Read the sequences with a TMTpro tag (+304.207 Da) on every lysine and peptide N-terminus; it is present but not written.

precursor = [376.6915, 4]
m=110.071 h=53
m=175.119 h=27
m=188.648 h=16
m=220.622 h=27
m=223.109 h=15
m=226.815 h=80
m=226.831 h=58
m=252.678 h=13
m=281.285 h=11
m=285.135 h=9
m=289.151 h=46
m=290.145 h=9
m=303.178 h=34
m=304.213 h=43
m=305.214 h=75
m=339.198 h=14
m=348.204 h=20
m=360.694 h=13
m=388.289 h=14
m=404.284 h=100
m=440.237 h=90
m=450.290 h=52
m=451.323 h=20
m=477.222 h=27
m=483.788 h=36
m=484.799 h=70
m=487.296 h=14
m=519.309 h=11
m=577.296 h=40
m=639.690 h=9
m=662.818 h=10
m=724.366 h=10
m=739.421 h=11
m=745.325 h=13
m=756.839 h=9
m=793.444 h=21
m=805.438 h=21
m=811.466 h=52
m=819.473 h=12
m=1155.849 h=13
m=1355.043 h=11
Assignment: VM[Oxidation]NDFHHQR [almost certain, 99%]
Formula: C58[13C]7H99N19[15N]2O18S
Monoisotopic mass: 1502.7373 Da
Error: -0.3 ppm
Backbone bonds with an ion: 7 of 8
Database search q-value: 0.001
Residues whose order the peaks leave open: N3-D4
Peak labels: 175.119 y1+, 303.178 y2+, 440.237 y3+, 220.622 y3++, 577.296 y4+, 289.151 y4++, 724.366 y5+, 477.222 y7++, 404.284 b1+, 360.694 precursor-CH4SO++++, 110.071 H immonium, 305.214 intact tag

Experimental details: Enzymatic digestion was performed using trypsin. Recorded on Orbitrap Fusion Lumos.